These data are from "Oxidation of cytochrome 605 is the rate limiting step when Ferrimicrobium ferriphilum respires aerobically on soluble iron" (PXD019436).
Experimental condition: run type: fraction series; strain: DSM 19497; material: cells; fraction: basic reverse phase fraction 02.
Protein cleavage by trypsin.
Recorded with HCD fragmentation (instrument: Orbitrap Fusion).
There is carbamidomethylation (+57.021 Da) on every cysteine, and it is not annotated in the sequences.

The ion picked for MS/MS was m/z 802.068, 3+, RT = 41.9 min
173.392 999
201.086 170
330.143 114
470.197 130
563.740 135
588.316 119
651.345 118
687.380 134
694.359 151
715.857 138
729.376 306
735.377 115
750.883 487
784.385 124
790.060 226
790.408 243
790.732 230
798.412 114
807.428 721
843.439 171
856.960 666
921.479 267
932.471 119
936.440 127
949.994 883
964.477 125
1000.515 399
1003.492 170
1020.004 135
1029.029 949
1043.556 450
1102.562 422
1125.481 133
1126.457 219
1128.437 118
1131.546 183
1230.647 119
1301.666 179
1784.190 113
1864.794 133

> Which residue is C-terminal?
That is lysine (K).

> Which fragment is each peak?
694.359 = y(6); 932.471 = y(8) +TH; 1003.492 = y(9) +A; 1131.546 = y(10) +Q; 1230.647 = y(11) +V; 1301.666 = y(12) +A; 651.345 = y(12)^2; 750.883 = y(14)^2 +AQ; 807.428 = y(15)^2 +L; 856.960 = y(16)^2 +V; 921.479 = y(17)^2 +E; 949.994 = y(18)^2 +G; 1000.515 = y(19)^2 +T; 1029.029 = y(20)^2 +G; 1102.562 = y(21)^2 +F; 735.377 = y(21)^3; 201.086 = b(2) +EA; 798.412 = y(15)-H2O^2; 1020.004 = y(20)-H2O^2; 330.143 = b(3)-H2O; 964.477 = b(19)-NH3^2

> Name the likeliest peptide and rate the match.
1. EAFGTGEVLAQAVQATHSFNQAK, probability 0.99